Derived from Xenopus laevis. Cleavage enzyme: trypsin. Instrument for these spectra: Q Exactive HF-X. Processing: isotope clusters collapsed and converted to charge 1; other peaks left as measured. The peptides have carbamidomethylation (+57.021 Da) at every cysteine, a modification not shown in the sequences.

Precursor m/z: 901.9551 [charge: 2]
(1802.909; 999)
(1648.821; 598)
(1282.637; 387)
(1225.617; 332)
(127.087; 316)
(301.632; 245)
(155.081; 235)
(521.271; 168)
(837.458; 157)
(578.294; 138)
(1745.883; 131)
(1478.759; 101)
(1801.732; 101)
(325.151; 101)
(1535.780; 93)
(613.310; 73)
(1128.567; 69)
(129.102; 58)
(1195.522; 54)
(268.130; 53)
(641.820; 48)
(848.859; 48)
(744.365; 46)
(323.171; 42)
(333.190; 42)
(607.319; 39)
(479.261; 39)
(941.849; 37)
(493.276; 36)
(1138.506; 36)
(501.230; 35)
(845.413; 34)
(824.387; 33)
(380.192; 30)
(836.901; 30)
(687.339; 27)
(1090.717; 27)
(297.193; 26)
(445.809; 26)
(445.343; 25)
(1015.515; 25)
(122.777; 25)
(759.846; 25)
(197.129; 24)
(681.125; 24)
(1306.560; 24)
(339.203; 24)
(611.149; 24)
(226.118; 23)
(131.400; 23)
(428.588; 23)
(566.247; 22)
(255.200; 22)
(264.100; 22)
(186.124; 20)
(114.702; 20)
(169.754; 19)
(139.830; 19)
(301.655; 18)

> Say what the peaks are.
y3 (333.190), y7 (687.339), y8 (744.365), y11 (1015.515), y12 (1128.567), y13 (1225.617), y13^2 (613.310), y14 (1282.637), y14^2 (641.820), y16 (1478.759), y17 (1535.780), y18 (1648.821), y19 (1745.883), b2 (155.081), b3 (268.130), b4 (325.151), b6 (521.271), b7 (578.294), b10 (845.413), a2 (127.087), a6 (493.276), parent (1802.909), int(PV) (197.129), int(GPA) (226.118)

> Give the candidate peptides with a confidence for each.
GPP[Oxidation]GPVGPP[Oxidation]GLTGPAGETGR
Assignment confidence: 90%
Alternatives: none